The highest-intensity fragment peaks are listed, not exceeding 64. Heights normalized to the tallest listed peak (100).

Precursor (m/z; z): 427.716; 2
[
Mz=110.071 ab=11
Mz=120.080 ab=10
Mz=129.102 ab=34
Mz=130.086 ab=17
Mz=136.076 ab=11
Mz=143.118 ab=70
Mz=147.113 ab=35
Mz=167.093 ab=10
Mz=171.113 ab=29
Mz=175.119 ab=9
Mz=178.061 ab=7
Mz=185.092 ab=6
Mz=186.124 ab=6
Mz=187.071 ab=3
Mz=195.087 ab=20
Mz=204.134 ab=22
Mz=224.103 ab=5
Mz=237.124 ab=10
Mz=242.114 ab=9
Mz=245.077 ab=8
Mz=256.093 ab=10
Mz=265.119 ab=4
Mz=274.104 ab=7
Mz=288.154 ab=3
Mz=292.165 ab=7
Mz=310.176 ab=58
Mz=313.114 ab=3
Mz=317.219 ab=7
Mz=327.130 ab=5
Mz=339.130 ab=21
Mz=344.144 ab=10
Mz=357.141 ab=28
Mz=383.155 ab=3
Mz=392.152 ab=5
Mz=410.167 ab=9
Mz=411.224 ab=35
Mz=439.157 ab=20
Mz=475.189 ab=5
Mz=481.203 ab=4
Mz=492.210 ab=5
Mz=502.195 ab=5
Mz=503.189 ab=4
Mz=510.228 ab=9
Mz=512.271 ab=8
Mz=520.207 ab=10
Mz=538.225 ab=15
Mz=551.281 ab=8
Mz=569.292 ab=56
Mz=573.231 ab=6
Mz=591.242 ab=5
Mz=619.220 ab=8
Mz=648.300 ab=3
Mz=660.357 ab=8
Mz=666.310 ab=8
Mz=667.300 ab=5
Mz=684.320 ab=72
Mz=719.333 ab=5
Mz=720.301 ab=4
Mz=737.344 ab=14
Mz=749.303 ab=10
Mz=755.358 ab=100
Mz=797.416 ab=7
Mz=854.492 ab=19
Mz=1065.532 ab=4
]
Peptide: VADGTTYK (confidence 0.99)
PTMs: none | Formula: C37H59N9O14 | Theoretical neutral mass: 853.4181 Da | Matched intensity: 62% | Backbone bonds with an ion: 7 of 7 | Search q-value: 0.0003 | From protein: Protein FAM154B (g.17427, A0A1B6FNK7) | Location: 53-60 | Observed mass: 853.417 Da | Order not shown by the fragments: none
Assigned peaks: 129.102 -> y1-H2O, 130.086 -> y1-NH3, 136.076 -> imm(Y), 143.118 -> a2, 147.113 -> y1, 171.113 -> b2, 187.071 -> int(AD), 237.124 -> int(TY-CO), 256.093 -> int(DGT-H2O), 265.119 -> int(TY), 274.104 -> int(DGT), 292.165 -> y2-H2O, 310.176 -> y2, 411.224 -> y3, 512.271 -> y4, 551.281 -> y5-H2O, 569.292 -> y5, 666.310 -> y6-H2O, 667.300 -> y6-NH3, 684.320 -> y6, 737.344 -> y7-H2O, 755.358 -> y7

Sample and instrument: Sample details: organism: Cuerna striata; material: spermatostyles (pooled from several males); extract: SDS-PAGE gel slice, in-gel tryptic digest; fraction: gel slice 4. Proteins were subjected to digestion with trypsin. Run on Orbitrap Fusion Lumos.